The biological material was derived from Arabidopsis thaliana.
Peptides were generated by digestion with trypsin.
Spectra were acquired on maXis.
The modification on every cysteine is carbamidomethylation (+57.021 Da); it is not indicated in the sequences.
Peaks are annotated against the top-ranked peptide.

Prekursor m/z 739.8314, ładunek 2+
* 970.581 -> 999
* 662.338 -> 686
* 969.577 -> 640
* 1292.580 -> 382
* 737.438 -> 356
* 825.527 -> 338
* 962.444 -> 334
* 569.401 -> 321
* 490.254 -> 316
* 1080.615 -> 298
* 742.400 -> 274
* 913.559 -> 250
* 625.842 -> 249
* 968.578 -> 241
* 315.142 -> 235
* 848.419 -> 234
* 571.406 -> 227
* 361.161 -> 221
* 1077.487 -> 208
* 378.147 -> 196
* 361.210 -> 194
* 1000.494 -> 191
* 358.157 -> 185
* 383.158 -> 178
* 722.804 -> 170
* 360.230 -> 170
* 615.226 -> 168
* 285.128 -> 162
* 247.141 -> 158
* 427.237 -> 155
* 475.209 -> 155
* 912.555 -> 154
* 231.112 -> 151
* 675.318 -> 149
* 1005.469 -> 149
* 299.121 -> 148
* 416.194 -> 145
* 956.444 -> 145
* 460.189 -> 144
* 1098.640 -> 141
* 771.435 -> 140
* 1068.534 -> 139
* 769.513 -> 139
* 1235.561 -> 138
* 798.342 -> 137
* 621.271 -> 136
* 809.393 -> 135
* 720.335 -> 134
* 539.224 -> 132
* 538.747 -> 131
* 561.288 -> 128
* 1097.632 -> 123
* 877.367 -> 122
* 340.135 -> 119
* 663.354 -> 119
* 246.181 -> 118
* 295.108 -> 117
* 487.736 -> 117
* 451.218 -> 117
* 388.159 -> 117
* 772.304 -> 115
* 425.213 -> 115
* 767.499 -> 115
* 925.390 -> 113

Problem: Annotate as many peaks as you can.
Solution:
y2 +VK	246.181
y3 +D	361.210
y4 +E	490.254
y5 +A	561.288
y6 +T	662.338
y7 +W	848.419
y9 +DN	1077.487
y11 +GT	1235.561
y12 +G	1292.580
y7-NH3^2+	416.194

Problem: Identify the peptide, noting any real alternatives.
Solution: WGGTDNWTAEDVK [high, 99%]

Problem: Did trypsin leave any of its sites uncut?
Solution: The peptide contains none.

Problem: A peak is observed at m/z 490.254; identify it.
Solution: The signal at m/z 490.254 corresponds to y4, namely the last 4 residues (EDVK), charge 1+.